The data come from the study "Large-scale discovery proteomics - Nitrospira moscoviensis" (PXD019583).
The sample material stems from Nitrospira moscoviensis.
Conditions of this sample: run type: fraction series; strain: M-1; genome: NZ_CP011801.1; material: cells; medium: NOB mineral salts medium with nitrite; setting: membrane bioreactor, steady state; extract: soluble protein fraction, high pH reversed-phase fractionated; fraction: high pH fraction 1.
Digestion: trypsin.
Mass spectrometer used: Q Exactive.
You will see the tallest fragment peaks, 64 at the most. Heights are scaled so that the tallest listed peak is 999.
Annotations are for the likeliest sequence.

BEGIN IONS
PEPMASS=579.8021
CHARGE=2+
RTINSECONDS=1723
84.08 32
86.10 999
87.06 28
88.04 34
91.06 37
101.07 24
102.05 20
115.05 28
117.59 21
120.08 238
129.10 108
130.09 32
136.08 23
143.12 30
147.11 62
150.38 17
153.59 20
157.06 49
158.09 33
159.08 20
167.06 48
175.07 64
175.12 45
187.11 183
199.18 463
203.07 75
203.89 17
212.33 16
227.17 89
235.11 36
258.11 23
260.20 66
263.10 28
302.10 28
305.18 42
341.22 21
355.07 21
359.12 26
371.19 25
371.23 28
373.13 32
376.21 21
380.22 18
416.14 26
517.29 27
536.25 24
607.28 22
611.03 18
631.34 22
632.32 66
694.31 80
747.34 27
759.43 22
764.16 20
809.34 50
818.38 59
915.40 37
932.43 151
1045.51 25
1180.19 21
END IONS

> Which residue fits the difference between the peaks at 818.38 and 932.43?
Observed 114.05, residue mass 114.04, matched to asparagine (N).

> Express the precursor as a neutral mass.
Applying (m/z − 1.00728) × 2 yields 1157.590 Da.

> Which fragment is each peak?
147.11 = y1 +K | 260.20 = y2 +L | 517.29 = y4 +QE | 632.32 = y5 +D | 747.34 = y6 +D | 818.38 = y7 +A | 932.43 = y8 +N | 1045.51 = y9 +I | 227.17 = b2 +II | 341.22 = b3 +N | 129.10 = y1-H2O | 130.09 = y1-NH3 | 371.23 = y3-H2O | 915.40 = y8-NH3 | 199.18 = a2 | 258.11 = QE internal | 302.10 = ADD internal | 359.12 = DDQ internal | 373.13 = DQE internal | 416.14 = NADD internal | 84.08 = imm K-NH3 | 86.10 = imm L/I | 87.06 = imm N | 88.04 = imm D | 101.07 = imm Q | 102.05 = imm E

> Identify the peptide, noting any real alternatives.
IINADDQELK - firm

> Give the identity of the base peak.
The peak at m/z 86.10 comes from imm L/I, that is, the immonium ion of leucine or isoleucine.

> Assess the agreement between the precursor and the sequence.
m/z calculated: 579.8037. Resulting error: -2.7 ppm.

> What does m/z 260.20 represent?
m/z 260.20 = y2; the last 2 residues (LK), charge 1+.

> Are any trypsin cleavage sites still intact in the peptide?
Missed cleavages: none.